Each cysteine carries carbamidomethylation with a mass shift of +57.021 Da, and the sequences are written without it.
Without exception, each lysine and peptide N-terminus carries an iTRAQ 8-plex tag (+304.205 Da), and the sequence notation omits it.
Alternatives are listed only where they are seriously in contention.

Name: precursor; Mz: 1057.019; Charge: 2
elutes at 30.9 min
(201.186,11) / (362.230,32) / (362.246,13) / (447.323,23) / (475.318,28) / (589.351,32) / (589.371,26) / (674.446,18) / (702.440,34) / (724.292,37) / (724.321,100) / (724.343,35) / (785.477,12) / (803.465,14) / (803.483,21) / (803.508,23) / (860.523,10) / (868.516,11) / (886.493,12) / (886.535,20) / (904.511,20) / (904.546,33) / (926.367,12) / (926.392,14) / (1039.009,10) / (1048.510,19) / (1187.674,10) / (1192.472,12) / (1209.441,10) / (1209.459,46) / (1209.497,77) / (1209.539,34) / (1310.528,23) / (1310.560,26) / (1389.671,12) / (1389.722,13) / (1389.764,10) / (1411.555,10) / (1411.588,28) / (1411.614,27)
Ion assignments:
724.321  y6
926.367  y8 +SD
1209.497  y11 +PGE
1310.528  y12 +T
1411.588  y13 +T
362.230  b1 +G
475.318  b2 +L
589.371  b3 +N
702.440  b4 +L
803.483  b5 +T
904.546  b6 +T
1187.674  b9 +PGE
1389.722  b11 +SD
1192.472  y11-17
785.477  b5-18
886.535  b6-18
447.323  a2
674.446  a4
1048.510  prec-17^2
Top candidate: GLNLTTPGESDGFCANR - secure
Elemental formula: C81[13C]7H141N26[15N]O31S
Monoisotopic mass: 2112.0213 Da
Share of listed intensity explained: 56%
Bond coverage: 8 of 16
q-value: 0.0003
From protein: Coronin (LOC101093982, A0ABI7WHQ9)
Position in protein: 490-506
Measured neutral mass: 2112.023 Da
Stretches of unproven order: P7-E9, S10-D11, G12-R17

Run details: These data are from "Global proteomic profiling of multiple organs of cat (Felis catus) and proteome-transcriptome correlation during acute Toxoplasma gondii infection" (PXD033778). Taxonomy: Felis catus. The sample: time: 7 days post-infection. Peptides were produced with trypsin as the protease. The peptides were measured on TripleTOF 5600.